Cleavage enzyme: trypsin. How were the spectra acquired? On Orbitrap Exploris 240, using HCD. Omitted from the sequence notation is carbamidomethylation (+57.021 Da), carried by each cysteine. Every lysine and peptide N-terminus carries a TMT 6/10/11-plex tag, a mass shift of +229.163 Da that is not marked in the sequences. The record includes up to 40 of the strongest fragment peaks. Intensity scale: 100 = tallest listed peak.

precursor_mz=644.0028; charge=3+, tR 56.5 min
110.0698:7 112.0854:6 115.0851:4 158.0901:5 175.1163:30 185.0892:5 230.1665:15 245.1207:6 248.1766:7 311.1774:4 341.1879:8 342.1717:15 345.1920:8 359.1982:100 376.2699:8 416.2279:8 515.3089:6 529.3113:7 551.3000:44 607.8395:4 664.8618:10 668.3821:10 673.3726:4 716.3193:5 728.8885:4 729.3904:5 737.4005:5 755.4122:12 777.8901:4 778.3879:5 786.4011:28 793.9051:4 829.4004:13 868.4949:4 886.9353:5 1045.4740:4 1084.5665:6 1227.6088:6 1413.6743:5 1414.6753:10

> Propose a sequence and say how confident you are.
DALRSLTDLNQDPSR
ID confidence: 0.99

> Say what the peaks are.
imm. R-NH3	112.0854
y1-NH3	158.0901
y1	175.1163
internal PS	185.0892
whole tag	230.1665
y2-NH3	245.1207
y3-H2O	341.1879
y3-NH3	342.1717
b1	345.1920
y3	359.1982
b2	416.2279
b3	529.3113
b8++	551.3000
b9++	607.8395
b10++	664.8618
b4-NH3	668.3821
y6	716.3193
b11++	728.8885
b11++ isotope	729.3904
b5-NH3	755.4122
b12-NH3++	777.8901
b12-NH3++ isotope	778.3879
b12++	786.4011
y7	829.4004
b6-NH3	868.4949
y9	1045.4740
b8-NH3	1084.5665

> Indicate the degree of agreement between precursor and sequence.
Calculated m/z: 644.0112; error: -13.1 ppm.

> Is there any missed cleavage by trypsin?
Yes: after R4 (1 in all).

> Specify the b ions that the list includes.
b1, b2, b3, b8, b9, b10, b11 and b12.